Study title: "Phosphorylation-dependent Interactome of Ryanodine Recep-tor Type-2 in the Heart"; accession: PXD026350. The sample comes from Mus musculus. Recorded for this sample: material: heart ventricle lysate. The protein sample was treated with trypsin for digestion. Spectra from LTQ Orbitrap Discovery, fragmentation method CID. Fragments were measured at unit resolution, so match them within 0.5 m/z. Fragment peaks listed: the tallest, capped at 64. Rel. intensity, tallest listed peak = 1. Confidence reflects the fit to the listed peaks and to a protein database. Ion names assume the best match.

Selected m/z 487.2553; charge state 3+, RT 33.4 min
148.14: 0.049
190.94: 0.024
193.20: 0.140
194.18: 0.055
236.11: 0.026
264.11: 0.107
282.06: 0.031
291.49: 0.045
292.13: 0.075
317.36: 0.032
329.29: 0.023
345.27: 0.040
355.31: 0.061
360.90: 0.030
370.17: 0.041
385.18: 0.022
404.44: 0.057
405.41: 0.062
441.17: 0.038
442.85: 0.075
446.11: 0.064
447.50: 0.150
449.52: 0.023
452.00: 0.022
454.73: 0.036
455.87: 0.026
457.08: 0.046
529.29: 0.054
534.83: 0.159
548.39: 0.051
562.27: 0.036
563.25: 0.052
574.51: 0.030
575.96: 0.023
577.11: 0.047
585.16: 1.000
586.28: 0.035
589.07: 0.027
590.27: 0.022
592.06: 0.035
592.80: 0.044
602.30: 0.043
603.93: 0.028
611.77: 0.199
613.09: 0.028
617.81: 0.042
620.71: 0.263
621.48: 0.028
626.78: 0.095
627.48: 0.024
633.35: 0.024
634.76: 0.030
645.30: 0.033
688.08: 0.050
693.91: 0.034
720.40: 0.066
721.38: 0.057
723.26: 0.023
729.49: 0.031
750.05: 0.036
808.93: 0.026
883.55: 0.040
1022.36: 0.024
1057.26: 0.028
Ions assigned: 562.27 = y5, 633.35 = y6 +A, 317.36 = y6²⁺, 720.40 = y7 +S, 360.90 = y7²⁺, 883.55 = y8 +Y, 585.16 = y11²⁺ +TAL, 620.71 = y12²⁺ +A, 292.13 = b2 +(cam)-YA, 592.80 = b11²⁺, 193.20 = a1, 264.11 = a2, 611.77 = y12-H2O²⁺ or y12-NH3²⁺
Best candidate: (cam)-YATALYSAASKEK
Probability: 85%
Other candidates: none found
Theoretical neutral mass: 1458.7355 Da
Taxon: Mus musculus
Neutral mass: 1458.744 Da
Residues whose order the peaks leave open: T3-L5, A9-K11, E12-K13